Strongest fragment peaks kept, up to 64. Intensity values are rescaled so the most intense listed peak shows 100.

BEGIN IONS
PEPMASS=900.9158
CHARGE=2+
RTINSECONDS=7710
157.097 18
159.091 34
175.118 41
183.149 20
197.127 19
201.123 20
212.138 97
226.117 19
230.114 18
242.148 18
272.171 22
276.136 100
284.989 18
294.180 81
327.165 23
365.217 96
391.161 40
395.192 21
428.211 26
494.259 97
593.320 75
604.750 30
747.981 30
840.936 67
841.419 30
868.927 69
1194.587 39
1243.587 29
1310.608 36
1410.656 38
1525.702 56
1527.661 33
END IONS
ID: M[+15.9949]KDTDSEEEILEAFK
Reliability: good, 90%
Calculated monoisotopic mass: 1799.8135 Da
Mass error: +2.0 ppm
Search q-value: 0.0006
Observed mass: 1799.817 Da
Explained peaks: 212.138 b2-CH4SO, 276.136 b2, 294.180 y2, 327.165 b3-CH4SO, 365.217 y3, 391.161 b3, 428.211 b4-CH4SO, 494.259 y4, 1194.587 y10, 1410.656 y12

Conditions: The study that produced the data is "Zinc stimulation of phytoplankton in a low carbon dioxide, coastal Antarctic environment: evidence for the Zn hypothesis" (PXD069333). Experimental condition: organism: marine phytoplankton community (marine metagenome); material: seawater particulate biomass on GFF filter; setting: coastal Antarctic surface ocean, shipboard incubation; treatment: unamended control. The proteins underwent trypsin digestion. The measurements were made on Orbitrap Fusion.